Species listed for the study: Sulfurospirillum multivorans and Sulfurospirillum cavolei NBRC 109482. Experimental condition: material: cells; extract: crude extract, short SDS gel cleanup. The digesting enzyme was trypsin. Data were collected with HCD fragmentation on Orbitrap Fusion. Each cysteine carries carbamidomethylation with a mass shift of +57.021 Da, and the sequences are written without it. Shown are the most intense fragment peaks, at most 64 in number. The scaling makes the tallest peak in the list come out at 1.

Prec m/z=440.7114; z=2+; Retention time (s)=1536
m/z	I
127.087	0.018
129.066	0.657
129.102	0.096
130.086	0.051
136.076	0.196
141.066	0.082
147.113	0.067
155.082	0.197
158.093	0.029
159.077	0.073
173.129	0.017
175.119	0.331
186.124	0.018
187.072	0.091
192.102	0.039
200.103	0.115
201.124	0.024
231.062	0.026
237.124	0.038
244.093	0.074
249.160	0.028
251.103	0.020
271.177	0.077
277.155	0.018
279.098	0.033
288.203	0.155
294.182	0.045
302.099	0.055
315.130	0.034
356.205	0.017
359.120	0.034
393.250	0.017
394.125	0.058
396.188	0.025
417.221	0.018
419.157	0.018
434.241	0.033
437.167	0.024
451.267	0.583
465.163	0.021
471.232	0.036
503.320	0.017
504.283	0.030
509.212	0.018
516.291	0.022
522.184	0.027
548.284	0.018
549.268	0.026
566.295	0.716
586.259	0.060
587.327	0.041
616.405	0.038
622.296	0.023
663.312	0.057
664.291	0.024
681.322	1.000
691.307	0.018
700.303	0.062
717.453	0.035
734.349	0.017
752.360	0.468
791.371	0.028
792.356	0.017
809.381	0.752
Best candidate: AGADDYIR
Posterior probability: 0.99
Also possible: none in contention
PTMs: none
Formula: C37H57N11O14
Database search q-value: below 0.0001
From protein: Two-component system response regulator (SMUL_0314, A0AA86AJC0)
Location: 93-100
Taxon: Sulfurospirillum multivorans
Neutral mass: 879.408 Da
Marked peaks: b2 = 129.066 | Imm-Y = 136.076 | y1-NH3 = 158.093 | AD-CO internal = 159.077 | y1 = 175.119 | AD internal = 187.072 | b3 = 200.103 | DD internal = 231.062 | GAD internal = 244.093 | YI-CO internal = 249.160 | DY-CO internal = 251.103 | y2-NH3 = 271.177 | YI internal = 277.155 | DY internal = 279.098 | y2 = 288.203 | ADD internal = 302.099 | b4 = 315.130 | GADD internal = 359.120 | DDY internal = 394.125 | y7-H2O^2+ = 396.188 | y3-NH3 = 434.241 | y3 = 451.267 | ADDY internal = 465.163 | y4-H2O = 548.284 | y4-NH3 = 549.268 | y4 = 566.295 | y5-H2O = 663.312 | y5-NH3 = 664.291 | y5 = 681.322 | y6-H2O = 734.349 | y6 = 752.360 | y7-H2O = 791.371 | y7-NH3 = 792.356 | y7 = 809.381